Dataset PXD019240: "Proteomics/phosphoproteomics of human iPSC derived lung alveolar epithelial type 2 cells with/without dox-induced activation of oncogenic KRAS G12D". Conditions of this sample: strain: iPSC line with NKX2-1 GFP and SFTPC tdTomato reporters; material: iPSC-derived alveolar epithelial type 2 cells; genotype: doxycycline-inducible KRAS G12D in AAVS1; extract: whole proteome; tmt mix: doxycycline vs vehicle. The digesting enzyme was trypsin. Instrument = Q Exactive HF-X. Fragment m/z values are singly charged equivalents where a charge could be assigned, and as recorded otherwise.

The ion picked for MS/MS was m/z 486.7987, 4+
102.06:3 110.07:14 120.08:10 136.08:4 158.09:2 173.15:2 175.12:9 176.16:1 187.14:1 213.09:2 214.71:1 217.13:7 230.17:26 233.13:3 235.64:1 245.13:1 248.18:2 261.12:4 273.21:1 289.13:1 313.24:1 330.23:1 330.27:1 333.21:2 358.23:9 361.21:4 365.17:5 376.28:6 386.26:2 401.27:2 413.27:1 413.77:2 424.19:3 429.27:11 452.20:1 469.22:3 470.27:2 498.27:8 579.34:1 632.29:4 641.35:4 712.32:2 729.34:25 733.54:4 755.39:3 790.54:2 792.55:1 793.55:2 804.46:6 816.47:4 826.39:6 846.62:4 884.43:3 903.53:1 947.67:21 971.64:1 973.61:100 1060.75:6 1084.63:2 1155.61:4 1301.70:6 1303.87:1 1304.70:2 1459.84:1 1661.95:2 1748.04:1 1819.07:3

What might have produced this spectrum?
#1 (tmt)-QAPDNEITIK(tmt)K(tmt), 0.99

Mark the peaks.
102.06 imm. E, 230.17 whole tag, 330.23 a1, 358.23 b1, 376.28 y1, 401.27 a2, 429.27 b2, 641.35 b4, 733.54 y2, 755.39 b5, 846.62 y3, 884.43 b6, 947.67 y4, 1060.75 y5